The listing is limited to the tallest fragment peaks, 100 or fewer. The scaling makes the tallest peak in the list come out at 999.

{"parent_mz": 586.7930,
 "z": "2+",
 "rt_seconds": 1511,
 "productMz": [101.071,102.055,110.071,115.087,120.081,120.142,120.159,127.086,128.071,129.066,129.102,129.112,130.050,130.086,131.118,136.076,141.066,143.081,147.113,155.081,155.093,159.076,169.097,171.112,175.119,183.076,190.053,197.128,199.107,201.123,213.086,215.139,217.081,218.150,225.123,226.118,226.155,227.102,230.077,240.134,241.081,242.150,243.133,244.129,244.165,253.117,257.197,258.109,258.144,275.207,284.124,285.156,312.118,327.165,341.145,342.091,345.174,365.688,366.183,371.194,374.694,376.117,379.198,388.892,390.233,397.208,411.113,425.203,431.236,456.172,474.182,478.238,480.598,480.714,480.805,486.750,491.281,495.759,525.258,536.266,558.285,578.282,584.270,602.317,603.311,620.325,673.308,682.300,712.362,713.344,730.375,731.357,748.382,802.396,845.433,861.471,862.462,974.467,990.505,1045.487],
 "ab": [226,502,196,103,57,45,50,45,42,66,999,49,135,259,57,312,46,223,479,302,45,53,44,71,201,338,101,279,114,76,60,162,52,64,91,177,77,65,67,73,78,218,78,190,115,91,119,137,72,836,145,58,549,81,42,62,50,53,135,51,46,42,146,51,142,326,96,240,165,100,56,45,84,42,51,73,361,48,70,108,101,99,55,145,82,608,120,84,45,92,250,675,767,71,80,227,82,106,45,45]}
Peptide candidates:
#1 [-17.0265]-QAEIQETDKK | 99%
PTMs: cyclisation to pyroglutamate on the N-terminus
Elemental formula: C49H81N13O20
Matched intensity: 67%
Organism: Drosophila melanogaster
Peaks accounted for: 129.102 [y1-H2O] | 275.207 [y2] | 748.382 [y6] | 731.357 [y6-NH3] | 620.325 [y5] | 312.118 [b3] | 102.055 [E immonium] | 147.113 [y1] | 491.281 [y4] | 183.076 [b2] | 397.208 [a4] | 155.081 [a2] | 130.086 [y1-NH3] | 730.375 [y6-H2O] | 425.203 [b4] | 861.471 [y7] | 101.071 [Q immonium] | 242.150 [int. IQ] | 244.129 [int. DK] | 431.236 [y7++] | 215.139 [int. EI-CO] | 284.124 [a3] | 602.317 [y5-H2O] | 390.233 [y3] | 258.109 [int. QE] | 366.183 [y6-NH3++] | 257.197 [y2-H2O] | 578.282 [parent-NH3++] | 225.123 [int. EI-H2O] | 682.300 [b6] | 327.165 [int. TDK-H2O] | 243.133 [int. EI] | 486.750 [y8-H2O++] | 474.182 [int. QETD] | 365.688 [y6-H2O++] | 217.081 [int. TD] | 371.194 [int. EIQ] | 345.174 [int. TDK] | 495.759 [y8++] | 374.694 [y6++] | 990.505 [y8]

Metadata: In terms of species, the sample is from Drosophila melanogaster. Protein digestion was performed with trypsin. Setup: Q Exactive, HCD.